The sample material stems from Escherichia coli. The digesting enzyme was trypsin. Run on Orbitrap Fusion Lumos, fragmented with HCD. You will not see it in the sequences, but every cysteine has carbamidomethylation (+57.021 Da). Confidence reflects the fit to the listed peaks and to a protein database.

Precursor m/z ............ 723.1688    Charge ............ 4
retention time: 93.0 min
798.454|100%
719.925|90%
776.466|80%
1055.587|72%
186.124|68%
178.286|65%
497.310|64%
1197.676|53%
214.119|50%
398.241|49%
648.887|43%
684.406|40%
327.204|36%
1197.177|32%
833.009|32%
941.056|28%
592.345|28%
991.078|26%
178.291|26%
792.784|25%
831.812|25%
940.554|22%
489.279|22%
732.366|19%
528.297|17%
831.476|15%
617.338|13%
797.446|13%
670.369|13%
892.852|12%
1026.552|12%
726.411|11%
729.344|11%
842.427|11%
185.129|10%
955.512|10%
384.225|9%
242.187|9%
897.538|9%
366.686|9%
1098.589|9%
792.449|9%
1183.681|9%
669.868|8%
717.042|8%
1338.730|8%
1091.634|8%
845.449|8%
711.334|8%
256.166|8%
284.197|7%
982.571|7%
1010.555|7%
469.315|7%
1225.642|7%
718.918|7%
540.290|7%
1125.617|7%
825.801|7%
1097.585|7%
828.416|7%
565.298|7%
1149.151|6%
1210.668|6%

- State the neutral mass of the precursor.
  2888.646 Da, the result of (m/z minus 1.00728) times 4.

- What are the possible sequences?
  1. NVIAVPDSLTSQLLAALKPLIDQGGLSR: 99%

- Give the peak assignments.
  185.129: IA internal
186.124: a2
214.119: b2
242.187: LK internal
256.166: LAA internal
284.197: VIA internal
327.204: b3
366.686: y7++
398.241: b4
469.315: a5
489.279: y5
497.310: b5
528.297: y10++
592.345: y11++
617.338: y6
648.887: y12++
684.406: y13++
718.918: parent-NH3++++
719.925: y14++
732.366: y7
776.466: y15++
798.454: y23+++
828.416: y8-NH3
831.476: y24+++
831.812: y24+++ isotope
833.009: y16++
845.449: y8
892.852: y26+++
940.554: y18++
941.056: y18++ isotope
982.571: y19-NH3++
991.078: y19++
1010.555: b10
1055.587: y10
1097.585: b11
1098.589: b11 isotope
1183.681: y11
1197.177: y23++
1197.676: y23++ isotope
1225.642: b12
1338.730: b13

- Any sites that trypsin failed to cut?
  Missed cleavages: none.